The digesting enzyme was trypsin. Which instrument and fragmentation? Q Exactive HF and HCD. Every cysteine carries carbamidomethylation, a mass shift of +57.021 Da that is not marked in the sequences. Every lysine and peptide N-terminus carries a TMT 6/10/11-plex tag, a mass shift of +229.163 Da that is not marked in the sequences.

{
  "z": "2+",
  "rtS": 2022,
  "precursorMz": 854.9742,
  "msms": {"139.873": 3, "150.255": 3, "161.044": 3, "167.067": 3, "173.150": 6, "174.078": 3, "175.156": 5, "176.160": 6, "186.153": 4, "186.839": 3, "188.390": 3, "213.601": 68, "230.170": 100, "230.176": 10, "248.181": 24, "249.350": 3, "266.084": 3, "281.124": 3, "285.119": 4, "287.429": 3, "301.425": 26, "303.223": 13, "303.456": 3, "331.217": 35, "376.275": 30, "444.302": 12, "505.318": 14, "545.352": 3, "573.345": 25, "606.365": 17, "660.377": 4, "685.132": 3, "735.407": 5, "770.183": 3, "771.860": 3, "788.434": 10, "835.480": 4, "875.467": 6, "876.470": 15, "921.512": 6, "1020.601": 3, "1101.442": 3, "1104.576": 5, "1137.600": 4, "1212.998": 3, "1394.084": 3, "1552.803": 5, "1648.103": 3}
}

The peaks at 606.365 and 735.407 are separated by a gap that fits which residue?
The distance between the peaks is 129.042, which fits the residue mass of glutamate (E), 129.043.

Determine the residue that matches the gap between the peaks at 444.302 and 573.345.
With a residue mass of 129.043, glutamate (E) matches the gap of 129.043.

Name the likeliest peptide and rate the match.
TLESQSVETEK
P(correct): 99%

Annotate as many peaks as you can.
230.170: tag ion; 331.217: b1; 376.275: y1; 573.345: b3; 606.365: y3; 505.318: y2; 303.223: a1; 444.302: b2; 788.434: b5; 921.512: y6; 875.467: b6; 735.407: y4; 660.377: b4; 545.352: a3